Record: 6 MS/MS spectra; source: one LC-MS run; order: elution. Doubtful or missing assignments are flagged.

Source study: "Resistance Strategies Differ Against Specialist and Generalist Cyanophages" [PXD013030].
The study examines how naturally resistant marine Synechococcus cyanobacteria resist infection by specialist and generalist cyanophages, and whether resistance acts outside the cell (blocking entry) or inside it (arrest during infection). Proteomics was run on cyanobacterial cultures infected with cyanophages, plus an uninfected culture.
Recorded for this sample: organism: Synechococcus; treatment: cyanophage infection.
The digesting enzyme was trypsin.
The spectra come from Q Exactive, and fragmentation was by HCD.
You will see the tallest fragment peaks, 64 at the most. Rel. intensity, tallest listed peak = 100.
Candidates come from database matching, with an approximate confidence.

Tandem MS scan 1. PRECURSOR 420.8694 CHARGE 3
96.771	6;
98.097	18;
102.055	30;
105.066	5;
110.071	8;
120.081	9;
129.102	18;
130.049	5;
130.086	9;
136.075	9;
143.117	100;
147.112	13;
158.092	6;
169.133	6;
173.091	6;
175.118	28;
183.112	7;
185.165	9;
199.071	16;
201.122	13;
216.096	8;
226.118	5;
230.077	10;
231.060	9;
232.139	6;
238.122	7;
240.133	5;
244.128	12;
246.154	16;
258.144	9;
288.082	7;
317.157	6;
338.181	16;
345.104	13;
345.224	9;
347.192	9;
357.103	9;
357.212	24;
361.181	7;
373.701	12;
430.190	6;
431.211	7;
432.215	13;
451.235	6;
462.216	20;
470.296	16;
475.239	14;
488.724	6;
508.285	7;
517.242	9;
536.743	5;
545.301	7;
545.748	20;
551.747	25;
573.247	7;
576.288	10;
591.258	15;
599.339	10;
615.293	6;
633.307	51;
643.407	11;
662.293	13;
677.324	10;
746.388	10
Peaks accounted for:
110.071 imm. H
136.075 imm. Y
143.117 a(1)
158.092 y(1)-NH3
175.118 y(1)
230.077 GGD internal
231.060 DD internal
238.122 y(3) 2+
288.082 GDD internal
317.157 y(5) 2+
338.181 y(2)
345.104 GGDD internal
373.701 y(6) 2+
431.211 y(7) 2+
462.216 b(9) 2+
475.239 y(3)
488.724 y(8) 2+
517.242 y(9) 2+
536.743 y(10)-H2O 2+
545.748 y(10) 2+
576.288 y(4)
615.293 y(5)-H2O
633.307 y(5)
746.388 y(6)
Likeliest peptide: [Carbamidomethyl]-IGGDDLGTHYR
ID confidence: probable
Other possibilities: none in contention
Share of listed intensity explained: 47%
Cleavages seen: 10 of 10

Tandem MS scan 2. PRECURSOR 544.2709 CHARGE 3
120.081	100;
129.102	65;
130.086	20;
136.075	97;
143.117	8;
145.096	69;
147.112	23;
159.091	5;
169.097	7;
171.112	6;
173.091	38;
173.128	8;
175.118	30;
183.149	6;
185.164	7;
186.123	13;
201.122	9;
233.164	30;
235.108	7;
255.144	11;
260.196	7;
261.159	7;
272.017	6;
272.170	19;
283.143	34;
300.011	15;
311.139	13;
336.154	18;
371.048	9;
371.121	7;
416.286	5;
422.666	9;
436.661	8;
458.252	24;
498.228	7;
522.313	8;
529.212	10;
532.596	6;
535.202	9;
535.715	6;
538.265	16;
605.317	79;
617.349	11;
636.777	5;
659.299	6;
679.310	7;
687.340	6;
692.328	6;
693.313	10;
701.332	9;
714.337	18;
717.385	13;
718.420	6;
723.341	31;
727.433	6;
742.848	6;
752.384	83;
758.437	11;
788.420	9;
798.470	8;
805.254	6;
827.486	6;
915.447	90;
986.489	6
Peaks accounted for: none
Likeliest peptide: not identified

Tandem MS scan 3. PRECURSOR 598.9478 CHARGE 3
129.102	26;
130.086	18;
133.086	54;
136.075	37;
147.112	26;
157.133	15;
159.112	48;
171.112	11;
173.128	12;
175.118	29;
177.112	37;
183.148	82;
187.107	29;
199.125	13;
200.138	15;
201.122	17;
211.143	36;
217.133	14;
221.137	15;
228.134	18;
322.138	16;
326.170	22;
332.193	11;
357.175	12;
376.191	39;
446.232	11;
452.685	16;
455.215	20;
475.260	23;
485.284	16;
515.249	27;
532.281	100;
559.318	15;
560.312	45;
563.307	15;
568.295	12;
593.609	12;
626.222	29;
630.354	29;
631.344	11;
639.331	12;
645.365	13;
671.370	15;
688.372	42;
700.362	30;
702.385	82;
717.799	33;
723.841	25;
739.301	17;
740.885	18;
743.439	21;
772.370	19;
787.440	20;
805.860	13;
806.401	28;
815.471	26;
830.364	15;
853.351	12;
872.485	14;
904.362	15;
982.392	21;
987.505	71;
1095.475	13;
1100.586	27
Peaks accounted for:
129.102 y(1)-H2O
130.086 y(1)-NH3
147.112 y(1)
563.307 y(5)
626.222 b(5)
700.362 y(6)
717.799 b(12) 2+
739.301 b(6)
853.351 b(7)
982.392 b(8)
1095.475 b(9)
Likeliest peptide: M[Oxidation]FD[Dehydrated]SFLNELHSDITK
ID confidence: outside chance
Other possibilities: M[Oxidation]FDS[Dehydrated]FLNELHSDITK [outside chance]; M[Oxidation]FDSFLNE[Dehydrated]LHSDITK [outside chance]
Positional isomers that this scan does not fully resolve.

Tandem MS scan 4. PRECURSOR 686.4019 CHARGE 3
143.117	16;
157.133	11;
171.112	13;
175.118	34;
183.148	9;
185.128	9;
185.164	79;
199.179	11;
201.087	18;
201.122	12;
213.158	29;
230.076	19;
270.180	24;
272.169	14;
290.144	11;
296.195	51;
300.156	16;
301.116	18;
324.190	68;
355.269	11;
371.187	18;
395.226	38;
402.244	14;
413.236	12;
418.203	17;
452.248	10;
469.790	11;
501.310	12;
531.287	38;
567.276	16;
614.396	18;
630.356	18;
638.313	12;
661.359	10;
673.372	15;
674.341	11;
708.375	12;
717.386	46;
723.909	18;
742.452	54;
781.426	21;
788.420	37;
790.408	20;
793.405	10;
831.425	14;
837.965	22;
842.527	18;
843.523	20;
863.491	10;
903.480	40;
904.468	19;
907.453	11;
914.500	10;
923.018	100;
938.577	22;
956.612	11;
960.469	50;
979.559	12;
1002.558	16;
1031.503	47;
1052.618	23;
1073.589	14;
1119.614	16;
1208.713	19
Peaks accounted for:
175.118 y(1)
185.164 a(2)
213.158 b(2)
270.180 b(3)
402.244 y(3)
469.790 y(8) 2+
501.310 y(4)
614.396 y(5)
742.452 y(6)
781.426 y(14) 2+
837.965 y(15) 2+
914.500 y(17)-NH3 2+
923.018 y(17) 2+
938.577 y(8)
979.559 y(18) 2+
1119.614 b(11)
Likeliest peptide: VIGLLNTHGVS[Formyl]PVQLVLNR
ID confidence: uncertain
Other possibilities: VIGLLNT[Formyl]HGVSPVQLVLNR [outside chance]
Positional isomers that this scan does not fully resolve.

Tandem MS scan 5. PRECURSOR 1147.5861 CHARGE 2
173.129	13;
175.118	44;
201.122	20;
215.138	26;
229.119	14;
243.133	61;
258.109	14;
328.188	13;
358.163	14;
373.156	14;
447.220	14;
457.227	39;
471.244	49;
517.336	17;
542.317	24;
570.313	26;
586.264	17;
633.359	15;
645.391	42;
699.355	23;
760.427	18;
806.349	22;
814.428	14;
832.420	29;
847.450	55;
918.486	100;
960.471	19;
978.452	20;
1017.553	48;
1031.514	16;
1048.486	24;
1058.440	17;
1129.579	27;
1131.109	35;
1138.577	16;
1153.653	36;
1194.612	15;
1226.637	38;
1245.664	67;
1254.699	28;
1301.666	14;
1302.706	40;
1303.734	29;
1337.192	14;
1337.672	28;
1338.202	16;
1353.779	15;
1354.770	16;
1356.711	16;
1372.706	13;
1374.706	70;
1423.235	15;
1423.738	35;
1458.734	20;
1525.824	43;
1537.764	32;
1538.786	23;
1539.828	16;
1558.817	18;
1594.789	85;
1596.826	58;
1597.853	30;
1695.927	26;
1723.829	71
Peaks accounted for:
215.138 a(2)
243.133 b(2)
328.188 LDV internal
457.227 ELDV internal
471.244 b(4)
517.336 y(5)
542.317 a(5)
570.313 b(5)
645.391 y(7)
699.355 b(6)
760.427 y(8)
960.471 y(19)-H2O 2+
1048.486 b(9)
1129.579 y(12)-NH3
1245.664 y(13)
1356.711 y(14)-H2O
1374.706 y(14)
1537.764 y(15)
1594.789 y(16)
1723.829 y(17)
Likeliest peptide: LELDVEGYEVSVAEDGASGLIK as its M+1 isotope
ID confidence: probable
Other possibilities: none in contention
Share of listed intensity explained: 40%
Cleavages seen: 10 of 21

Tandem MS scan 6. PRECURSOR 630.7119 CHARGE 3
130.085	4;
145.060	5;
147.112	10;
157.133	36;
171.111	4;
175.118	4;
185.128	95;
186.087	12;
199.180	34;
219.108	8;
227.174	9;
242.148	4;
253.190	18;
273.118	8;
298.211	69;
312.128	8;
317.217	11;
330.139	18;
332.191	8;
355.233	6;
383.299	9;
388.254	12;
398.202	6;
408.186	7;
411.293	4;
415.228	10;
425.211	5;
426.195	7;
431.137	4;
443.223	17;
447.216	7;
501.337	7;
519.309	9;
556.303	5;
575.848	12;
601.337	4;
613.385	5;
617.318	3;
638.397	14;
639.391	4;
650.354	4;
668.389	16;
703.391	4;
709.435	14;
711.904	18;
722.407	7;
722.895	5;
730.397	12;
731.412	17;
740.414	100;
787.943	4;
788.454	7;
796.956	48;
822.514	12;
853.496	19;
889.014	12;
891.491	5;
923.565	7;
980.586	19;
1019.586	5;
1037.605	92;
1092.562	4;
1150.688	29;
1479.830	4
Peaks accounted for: none
Likeliest peptide: none found